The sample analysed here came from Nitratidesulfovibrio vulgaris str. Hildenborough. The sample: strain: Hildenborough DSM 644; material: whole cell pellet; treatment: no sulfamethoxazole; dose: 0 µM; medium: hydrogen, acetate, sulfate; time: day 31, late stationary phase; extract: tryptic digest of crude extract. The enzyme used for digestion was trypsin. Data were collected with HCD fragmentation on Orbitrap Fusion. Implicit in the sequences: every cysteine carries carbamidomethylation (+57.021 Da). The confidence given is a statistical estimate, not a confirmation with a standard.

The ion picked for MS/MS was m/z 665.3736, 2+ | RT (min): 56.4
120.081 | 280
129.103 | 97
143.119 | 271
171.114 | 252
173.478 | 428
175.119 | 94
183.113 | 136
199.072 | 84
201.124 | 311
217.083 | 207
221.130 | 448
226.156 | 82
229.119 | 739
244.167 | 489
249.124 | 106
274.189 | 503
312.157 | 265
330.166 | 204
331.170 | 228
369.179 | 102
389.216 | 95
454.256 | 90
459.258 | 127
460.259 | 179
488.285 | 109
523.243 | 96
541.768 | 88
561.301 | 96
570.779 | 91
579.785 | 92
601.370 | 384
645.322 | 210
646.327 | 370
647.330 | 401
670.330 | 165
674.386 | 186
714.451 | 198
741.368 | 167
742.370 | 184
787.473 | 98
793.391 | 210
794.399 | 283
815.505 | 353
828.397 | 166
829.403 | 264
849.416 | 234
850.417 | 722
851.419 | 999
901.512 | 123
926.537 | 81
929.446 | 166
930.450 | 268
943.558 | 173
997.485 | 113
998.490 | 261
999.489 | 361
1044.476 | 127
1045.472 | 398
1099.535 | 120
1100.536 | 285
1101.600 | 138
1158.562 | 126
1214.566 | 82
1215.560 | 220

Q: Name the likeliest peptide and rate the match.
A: LGSEQTILVDVR 99%

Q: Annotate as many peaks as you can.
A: 274.189 = y2, 601.370 = y5, 815.505 = y7, 143.119 = a2, 171.114 = b2, 714.451 = y6, 943.558 = y8, 488.285 = y4, 369.179 = b4-18, 389.216 = y3, 175.119 = y1, 926.537 = y8-17

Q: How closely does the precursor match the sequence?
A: The calculated value is m/z 665.3723, and the resulting error is +2.0 ppm.